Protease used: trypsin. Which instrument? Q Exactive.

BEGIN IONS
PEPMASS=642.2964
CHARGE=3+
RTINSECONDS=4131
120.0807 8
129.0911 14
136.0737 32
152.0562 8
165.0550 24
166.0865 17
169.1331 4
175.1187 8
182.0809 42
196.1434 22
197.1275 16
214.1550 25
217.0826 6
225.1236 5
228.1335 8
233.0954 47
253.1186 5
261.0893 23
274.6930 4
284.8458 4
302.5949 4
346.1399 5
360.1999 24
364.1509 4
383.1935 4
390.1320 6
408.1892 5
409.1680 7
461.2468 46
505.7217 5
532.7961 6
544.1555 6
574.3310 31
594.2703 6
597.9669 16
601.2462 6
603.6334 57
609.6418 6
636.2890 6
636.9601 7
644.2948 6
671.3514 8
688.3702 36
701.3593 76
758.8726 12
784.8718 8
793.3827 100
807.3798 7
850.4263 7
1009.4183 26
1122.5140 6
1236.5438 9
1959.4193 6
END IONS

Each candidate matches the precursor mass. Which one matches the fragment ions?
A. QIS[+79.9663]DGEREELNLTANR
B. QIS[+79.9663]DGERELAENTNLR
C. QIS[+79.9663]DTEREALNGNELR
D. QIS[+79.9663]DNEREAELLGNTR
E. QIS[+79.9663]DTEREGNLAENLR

Answer: A, QIS[+79.9663]DGEREELNLTANR. Looking at matched b and y ions, we get 7 for A, 3 for B, 3 for C, 3 for D and 3 for E.

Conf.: 99%
Peak labels:
175.1187,y1
214.1550,a2
225.1236,b2-NH3
228.1335,internal LN
360.1999,y3
461.2468,y4
574.3310,y5
609.6418,parent-H3PO4(3+)
636.2890,parent-H2O(3+)
671.3514,y6-NH3
688.3702,y6
701.3593,y12(2+)
758.8726,y13(2+)
793.3827,y14-H3PO4(2+)